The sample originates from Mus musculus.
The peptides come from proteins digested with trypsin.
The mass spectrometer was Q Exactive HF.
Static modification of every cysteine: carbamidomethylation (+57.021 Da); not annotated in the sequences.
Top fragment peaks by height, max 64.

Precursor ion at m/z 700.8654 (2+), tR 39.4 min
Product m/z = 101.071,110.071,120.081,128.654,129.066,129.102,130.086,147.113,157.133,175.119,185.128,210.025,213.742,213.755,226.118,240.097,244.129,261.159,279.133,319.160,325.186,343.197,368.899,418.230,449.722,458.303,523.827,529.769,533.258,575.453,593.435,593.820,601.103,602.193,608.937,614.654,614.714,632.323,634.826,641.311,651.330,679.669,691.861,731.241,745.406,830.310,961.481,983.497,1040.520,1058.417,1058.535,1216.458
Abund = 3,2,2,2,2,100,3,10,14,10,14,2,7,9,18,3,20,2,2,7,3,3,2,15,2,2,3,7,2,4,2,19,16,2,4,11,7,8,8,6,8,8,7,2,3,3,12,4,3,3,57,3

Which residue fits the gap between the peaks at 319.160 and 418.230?
It works out to 99.070, which fits valine (V) (residue mass 99.068).

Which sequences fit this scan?
1. VDKPSEIVDVGDK (prob. 99%)

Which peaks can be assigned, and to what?
y1 = 147.113 | y3 = 319.160 | y4 = 418.230 | y5 = 533.258 | y6 = 632.323 | y7 = 745.406 | y9 = 961.481 | y10 = 1058.535 | y10^2+ = 529.769 | y11^2+ = 593.820 | y12^2+ = 651.330 | b3 = 343.197 | b9 = 983.497 | y1-H2O = 129.102 | y1-NH3 = 130.086 | y2-H2O = 244.129 | y10-H2O = 1040.520 | b3-H2O = 325.186 | precursor-H2O^2+ = 691.861 | int(PSEIVD) = 641.311